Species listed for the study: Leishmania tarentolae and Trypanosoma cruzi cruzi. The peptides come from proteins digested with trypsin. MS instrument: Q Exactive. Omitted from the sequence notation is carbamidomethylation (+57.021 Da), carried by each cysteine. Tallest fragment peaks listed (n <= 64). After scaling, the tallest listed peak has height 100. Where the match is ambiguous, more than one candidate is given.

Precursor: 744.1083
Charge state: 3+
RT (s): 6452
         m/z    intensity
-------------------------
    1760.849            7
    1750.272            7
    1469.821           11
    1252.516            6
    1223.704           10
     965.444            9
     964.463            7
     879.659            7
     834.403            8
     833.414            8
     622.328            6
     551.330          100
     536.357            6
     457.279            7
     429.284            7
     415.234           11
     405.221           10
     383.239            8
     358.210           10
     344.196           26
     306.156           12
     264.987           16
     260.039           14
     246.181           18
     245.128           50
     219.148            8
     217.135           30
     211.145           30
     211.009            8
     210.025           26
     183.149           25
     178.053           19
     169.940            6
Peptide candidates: {"IPFVASVLKRPLATADPAHVK": "90%"}
Formula: C104H172N28O26
Theoretical neutral mass: 2229.2998 Da
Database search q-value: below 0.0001
Species: Leishmania tarentolae
Neutral mass: 2229.303 Da
Order not shown by the fragments: I1-P2, A5-D16, P17-A18, V20-K21
Assigned peaks: 246.181 y2 | 383.239 y3 | 551.330 y5 | 211.145 b2 | 358.210 b3 | 457.279 b4 | 183.149 a2 | 429.284 a4 | 306.156 int. PAH | 344.196 int. PFV | 405.221 int. PAHV | 415.234 int. PFVA